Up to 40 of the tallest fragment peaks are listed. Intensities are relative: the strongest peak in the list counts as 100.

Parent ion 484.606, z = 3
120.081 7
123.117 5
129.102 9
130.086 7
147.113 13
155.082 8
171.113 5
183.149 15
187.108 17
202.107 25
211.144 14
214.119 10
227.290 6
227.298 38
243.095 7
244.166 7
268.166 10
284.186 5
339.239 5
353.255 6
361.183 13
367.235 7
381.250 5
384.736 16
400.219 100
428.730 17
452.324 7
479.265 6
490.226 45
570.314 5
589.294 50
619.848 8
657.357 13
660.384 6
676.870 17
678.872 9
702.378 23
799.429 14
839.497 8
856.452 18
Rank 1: VNVYHHLVETLK
Match confidence: probable
Chemical formula: C67H106N18O18
Share of listed intensity explained: 13%
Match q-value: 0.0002
Source protein: Glutathione hydrolase 5 proenzyme (GGT5, P36269)
Position in protein: 316-327
Species: Homo sapiens
Fragment matches:
120.081 7 n/a
123.117 5 n/a
129.102 9 y1-H2O
130.086 7 y1-NH3
147.113 13 y1
155.082 8 n/a
171.113 5 n/a
183.149 15 n/a
187.108 17 n/a
202.107 25 n/a
211.144 14 n/a
214.119 10 b2
227.290 6 n/a
227.298 38 n/a
243.095 7 n/a
244.166 7 n/a
268.166 10 n/a
284.186 5 n/a
339.239 5 n/a
353.255 6 n/a
361.183 13 n/a
367.235 7 n/a
381.250 5 n/a
384.736 16 n/a
400.219 100 n/a
428.730 17 n/a
452.324 7 n/a
479.265 6 n/a
490.226 45 n/a
570.314 5 y9^2
589.294 50 n/a
619.848 8 y10^2
657.357 13 n/a
660.384 6 n/a
676.870 17 y11^2
678.872 9 n/a
702.378 23 n/a
799.429 14 n/a
839.497 8 y7
856.452 18 n/a

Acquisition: Sample organism: Homo sapiens. Tissue was pulverised and extracted in RIPA buffer. EVs were isolated by collagenase digestion, size exclusion chromatography and density gradient ultracentrifugation. Digestion used the PreOmics iST kit (Lys-C/trypsin). Label-free LC-MS/MS was run on an Orbitrap Exploris 480. Digested with trypsin. MS/MS on Orbitrap Exploris 480, fragmentation by HCD.